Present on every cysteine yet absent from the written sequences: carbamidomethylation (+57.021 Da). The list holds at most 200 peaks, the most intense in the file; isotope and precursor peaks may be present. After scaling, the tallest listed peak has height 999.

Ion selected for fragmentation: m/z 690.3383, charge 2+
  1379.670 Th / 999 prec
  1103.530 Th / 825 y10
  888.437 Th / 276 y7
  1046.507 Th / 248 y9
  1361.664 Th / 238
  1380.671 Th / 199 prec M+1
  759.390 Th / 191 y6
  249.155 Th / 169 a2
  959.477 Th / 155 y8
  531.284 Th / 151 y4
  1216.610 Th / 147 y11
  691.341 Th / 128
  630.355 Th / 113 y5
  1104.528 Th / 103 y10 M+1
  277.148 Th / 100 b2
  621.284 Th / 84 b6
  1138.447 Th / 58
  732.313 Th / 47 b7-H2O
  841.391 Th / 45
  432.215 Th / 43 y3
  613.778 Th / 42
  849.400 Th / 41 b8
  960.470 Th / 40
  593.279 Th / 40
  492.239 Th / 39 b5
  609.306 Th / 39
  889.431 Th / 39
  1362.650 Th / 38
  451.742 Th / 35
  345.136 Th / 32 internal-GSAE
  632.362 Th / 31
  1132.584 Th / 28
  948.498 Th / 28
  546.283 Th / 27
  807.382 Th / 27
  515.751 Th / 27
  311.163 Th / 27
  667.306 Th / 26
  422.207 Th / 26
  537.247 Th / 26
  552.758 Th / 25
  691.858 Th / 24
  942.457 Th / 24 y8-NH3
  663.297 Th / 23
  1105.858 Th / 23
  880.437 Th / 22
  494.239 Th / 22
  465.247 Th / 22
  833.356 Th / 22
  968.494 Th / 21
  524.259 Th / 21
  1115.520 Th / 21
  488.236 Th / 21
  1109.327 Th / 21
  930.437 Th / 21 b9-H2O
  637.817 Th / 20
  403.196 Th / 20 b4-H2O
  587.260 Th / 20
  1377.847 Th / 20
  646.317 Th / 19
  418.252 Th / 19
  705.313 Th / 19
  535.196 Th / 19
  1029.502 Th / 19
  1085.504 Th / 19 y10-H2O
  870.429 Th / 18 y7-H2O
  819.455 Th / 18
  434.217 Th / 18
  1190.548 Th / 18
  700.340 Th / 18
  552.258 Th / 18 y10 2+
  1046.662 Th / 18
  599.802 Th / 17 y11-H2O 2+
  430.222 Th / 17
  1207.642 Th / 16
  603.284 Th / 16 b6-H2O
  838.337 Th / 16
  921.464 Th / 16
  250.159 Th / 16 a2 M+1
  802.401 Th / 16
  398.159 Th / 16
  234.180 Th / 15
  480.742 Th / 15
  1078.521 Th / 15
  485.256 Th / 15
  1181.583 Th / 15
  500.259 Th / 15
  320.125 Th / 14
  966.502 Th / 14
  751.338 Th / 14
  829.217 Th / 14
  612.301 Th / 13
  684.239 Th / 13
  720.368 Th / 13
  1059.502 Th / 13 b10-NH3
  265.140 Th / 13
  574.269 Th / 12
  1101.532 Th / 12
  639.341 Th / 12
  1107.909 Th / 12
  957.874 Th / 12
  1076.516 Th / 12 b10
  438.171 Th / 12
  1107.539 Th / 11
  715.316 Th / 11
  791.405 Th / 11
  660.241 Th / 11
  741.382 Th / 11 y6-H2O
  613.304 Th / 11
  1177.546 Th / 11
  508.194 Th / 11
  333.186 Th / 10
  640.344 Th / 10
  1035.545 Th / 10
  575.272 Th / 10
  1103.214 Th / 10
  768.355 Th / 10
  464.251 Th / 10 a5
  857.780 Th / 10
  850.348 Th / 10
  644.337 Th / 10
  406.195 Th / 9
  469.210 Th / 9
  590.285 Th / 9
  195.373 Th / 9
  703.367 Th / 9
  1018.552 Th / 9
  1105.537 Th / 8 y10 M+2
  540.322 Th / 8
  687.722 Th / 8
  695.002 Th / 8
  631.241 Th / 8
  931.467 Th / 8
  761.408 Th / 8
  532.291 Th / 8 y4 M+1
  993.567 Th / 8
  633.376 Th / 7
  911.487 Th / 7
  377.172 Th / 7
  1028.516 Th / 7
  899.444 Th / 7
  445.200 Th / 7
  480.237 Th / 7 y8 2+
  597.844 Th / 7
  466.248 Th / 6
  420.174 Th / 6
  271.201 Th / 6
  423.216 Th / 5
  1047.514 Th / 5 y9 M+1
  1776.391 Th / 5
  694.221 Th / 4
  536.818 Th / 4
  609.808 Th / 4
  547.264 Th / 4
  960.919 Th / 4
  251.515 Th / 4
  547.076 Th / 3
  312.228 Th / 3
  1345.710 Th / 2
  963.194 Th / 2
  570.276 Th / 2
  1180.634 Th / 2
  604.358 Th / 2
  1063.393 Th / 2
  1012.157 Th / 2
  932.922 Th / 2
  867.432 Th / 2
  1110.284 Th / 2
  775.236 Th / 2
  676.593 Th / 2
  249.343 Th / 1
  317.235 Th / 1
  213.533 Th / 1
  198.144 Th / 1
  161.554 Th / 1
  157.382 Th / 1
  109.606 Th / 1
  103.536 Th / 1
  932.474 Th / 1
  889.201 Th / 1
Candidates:
1) YLGSAEEVVQER: 0.99
Modified residues: none | Chemical formula: C59H94N16O22 | Theoretical neutral mass: 1378.6729 Da | Precursor error: -7.8 ppm | Matched intensity: 64% | Bond coverage: 10 of 11 | From protein: T-complex protein 1 subunit alpha (PDIGIT_LOCUS1737, A0A9W4XKS5) | Order not fixed by the main ion series: E11-R12

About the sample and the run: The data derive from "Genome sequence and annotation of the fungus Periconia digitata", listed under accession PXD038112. The sample is from Periconia digitata. Recorded for this sample: strain: Y3 (CNCM I-4278); material: mycelium. The digest was prepared with trypsin. Acquisition was done on timsTOF Pro.